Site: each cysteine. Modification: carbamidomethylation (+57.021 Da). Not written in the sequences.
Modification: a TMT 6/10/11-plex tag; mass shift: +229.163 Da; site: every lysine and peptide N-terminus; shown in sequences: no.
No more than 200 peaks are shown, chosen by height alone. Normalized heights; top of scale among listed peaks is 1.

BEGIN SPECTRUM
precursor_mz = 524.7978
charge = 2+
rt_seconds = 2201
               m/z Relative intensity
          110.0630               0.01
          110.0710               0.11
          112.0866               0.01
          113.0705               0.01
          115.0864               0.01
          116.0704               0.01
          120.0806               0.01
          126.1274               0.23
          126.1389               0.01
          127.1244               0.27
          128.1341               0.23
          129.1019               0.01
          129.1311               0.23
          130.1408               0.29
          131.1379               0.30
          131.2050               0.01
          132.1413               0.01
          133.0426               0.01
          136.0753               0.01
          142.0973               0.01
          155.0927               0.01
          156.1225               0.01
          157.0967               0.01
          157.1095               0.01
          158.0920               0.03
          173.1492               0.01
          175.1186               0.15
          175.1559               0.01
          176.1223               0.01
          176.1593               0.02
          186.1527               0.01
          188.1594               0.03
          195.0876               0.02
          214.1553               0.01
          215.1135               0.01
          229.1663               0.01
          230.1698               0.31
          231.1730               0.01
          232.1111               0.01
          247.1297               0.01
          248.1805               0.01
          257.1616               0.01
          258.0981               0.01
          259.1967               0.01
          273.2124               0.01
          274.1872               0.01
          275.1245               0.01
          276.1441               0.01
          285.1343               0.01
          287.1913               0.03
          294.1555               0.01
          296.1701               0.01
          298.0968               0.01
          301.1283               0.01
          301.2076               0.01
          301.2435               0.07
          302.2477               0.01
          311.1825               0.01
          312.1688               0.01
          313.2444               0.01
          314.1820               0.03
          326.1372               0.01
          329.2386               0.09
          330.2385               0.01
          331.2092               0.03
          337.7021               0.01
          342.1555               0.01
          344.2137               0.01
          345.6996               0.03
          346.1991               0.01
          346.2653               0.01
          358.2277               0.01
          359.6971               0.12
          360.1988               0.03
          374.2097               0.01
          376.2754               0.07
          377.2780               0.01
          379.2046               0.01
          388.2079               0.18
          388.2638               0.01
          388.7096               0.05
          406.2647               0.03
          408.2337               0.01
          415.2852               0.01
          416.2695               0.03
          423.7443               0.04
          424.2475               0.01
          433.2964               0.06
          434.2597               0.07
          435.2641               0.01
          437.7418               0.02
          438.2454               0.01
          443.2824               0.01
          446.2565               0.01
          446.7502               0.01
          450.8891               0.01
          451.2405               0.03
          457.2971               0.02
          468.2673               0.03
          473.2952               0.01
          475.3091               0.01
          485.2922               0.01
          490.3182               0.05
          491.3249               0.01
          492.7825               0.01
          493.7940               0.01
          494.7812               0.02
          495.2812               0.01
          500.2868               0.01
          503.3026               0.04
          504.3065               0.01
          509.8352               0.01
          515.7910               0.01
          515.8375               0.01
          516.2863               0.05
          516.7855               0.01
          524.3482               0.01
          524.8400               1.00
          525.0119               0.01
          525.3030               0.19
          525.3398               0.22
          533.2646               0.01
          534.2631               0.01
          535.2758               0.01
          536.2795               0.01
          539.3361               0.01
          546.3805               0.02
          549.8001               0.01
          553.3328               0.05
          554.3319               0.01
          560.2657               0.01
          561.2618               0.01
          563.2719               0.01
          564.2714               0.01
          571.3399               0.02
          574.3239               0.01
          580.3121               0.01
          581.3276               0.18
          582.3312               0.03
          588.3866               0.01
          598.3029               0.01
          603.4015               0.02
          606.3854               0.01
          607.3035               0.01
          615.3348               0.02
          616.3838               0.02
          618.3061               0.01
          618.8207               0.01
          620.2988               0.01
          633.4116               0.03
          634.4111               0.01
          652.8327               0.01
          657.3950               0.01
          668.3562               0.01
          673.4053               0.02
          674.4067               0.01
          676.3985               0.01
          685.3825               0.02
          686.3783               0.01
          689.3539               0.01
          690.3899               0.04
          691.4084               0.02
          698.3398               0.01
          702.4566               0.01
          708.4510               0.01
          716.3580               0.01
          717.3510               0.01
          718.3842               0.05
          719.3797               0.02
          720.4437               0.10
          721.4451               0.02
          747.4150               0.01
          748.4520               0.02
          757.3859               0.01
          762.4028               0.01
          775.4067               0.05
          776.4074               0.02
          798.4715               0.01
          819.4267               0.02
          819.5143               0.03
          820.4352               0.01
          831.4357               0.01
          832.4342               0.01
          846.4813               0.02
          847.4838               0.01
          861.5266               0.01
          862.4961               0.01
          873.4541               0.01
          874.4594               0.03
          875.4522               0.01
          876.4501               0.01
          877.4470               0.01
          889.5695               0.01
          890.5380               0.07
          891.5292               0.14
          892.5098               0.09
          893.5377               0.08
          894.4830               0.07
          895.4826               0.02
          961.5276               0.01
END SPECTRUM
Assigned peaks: 175.12 (y1); 274.19 (y2); 331.21 (y3); 468.27 (y4); 615.33 (y5); 762.40 (y6); 287.19 (b1); 434.26 (b2); 581.33 (b3); 718.38 (b4); 359.70 (b4^2+); 775.41 (b5); 388.21 (b5^2+); 437.74 (b6^2+); 157.11 (y1-18); 158.09 (y1-17); 257.16 (y2-17); 314.18 (y3-17); 451.24 (y4-17); 598.30 (y5-17); 379.20 (b5-18^2+); 259.20 (a1); 406.26 (a2); 553.33 (a3); 690.39 (a4); 747.42 (a5); 515.79 (parent-18^2+); 516.29 (parent-17^2+); 294.16 (int(HGV)); 342.16 (int(FHG)); 110.07 (Imm-H); 112.09 (Imm-R-17); 120.08 (Imm-F); 230.17 (tag ion); 126.13 (reporter); 127.12 (reporter); 128.13 (reporter); 129.13 (reporter); 130.14 (reporter); 131.14 (reporter); 132.14 (reporter isotope); 176.12 (y1 isotope); 231.17 (tag ion isotope); 360.20 (b4^2+ isotope); 388.71 (b5^2+ isotope); 435.26 (b2 isotope); 438.25 (b6^2+ isotope); 516.79 (parent-17^2+ isotope); 554.33 (a3 isotope); 582.33 (b3 isotope); 776.41 (b5 isotope)
Best candidate: GFFHGVR
Probability correct: 0.99
Modifications: only the fixed ones | Error: -0.6 ppm | Share of listed intensity explained: 48% | Cleavages seen: 6 of 6 | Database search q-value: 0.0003 | Neutral mass: 1047.581 Da

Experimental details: The study covers Homo sapiens and Mus musculus. Recorded for this sample: method: TMT isobaric labelling, high pH reversed-phase fractionation, nanoLC-MS/MS DDA; fraction: fraction 3. Protease: trypsin. Tandem mass spectra were obtained by HCD.